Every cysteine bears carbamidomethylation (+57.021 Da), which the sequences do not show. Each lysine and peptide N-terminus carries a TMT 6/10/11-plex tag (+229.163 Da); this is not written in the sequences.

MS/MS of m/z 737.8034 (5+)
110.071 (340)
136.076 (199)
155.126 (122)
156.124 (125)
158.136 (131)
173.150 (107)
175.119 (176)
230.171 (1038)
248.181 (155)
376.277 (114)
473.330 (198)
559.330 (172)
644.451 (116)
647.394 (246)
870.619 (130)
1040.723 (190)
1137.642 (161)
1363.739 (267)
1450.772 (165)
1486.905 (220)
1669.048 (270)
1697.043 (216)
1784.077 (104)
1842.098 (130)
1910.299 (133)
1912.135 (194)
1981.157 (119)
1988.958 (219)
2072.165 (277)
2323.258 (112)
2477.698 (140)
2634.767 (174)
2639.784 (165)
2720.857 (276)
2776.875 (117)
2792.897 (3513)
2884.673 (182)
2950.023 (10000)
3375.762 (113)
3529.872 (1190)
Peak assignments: 136.076: imm(Y) | 175.119: y1 | 230.171: intact tag | 644.451: b2 | 1137.642: y7 | 1363.739: y9 | 1450.772: y10 | 1486.905: b7 | 1669.048: a9 | 1697.043: b9 | 1784.077: b10 | 1912.135: b12 | 1988.958: y15 | 2072.165: b13
Best hit: GKPVEKCPLSGACYSPEFKGQICR
Match confidence: 0.90
Other contenders: none in contention
Theoretical neutral mass: 3683.9761 Da
Precursor mass error: +1.2 ppm
Observed mass: 3683.981 Da

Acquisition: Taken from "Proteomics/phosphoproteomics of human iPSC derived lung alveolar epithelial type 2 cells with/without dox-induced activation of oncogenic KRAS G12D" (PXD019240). Organism(s): Homo sapiens. Proteolysis: trypsin. The instrument used was Q Exactive HF-X. Multiply charged fragments may be listed at their singly charged m/z, since the data were charge-deconvoluted.